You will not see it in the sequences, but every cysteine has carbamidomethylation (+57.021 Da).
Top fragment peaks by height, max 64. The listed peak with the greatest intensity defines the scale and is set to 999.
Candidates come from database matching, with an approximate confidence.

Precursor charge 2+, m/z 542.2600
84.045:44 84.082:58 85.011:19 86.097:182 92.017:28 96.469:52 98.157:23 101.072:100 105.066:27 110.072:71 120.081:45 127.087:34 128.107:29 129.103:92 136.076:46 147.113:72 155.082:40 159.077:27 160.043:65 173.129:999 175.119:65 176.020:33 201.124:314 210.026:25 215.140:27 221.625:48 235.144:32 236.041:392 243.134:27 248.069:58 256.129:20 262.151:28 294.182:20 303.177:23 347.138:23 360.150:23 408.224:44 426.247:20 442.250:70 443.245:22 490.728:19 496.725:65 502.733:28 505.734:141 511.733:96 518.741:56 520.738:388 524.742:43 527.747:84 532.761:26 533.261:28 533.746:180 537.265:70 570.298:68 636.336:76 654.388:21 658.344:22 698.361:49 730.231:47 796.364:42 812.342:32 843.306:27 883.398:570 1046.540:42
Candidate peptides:
1) TVSCVENFK (0.99)
Modified residues: only the fixed ones
Monoisotopic mass: 1082.5066 Da
Organism: Pristionchus pacificus
Observed mass: 1082.505 Da
Interpreted peaks: immonium E-H2O 84.05 | immonium K-NH3 84.08 | immonium F 120.08 | y1-H2O 129.10 | y1 147.11 | a2 173.13 | b2 201.12 | internal SC 248.07 | y2 294.18 | internal VSC 347.14 | y3 408.22 | p-H2O^2 533.26 | p-NH3^2 533.75 | y4 537.27 | y5 636.34 | y6 796.36 | y7 883.40

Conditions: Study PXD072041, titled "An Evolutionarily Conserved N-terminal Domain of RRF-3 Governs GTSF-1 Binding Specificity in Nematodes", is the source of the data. Species listed for the study: Caenorhabditis briggsae and Pristionchus pacificus. Recorded for this sample: material: whole animals (gravid adults); genotype: wild type; treatment: IgG control (rabbit IgG); time: adult; extract: immunoprecipitation. The protease used was trypsin. How were the spectra acquired? On Q Exactive Plus, using HCD.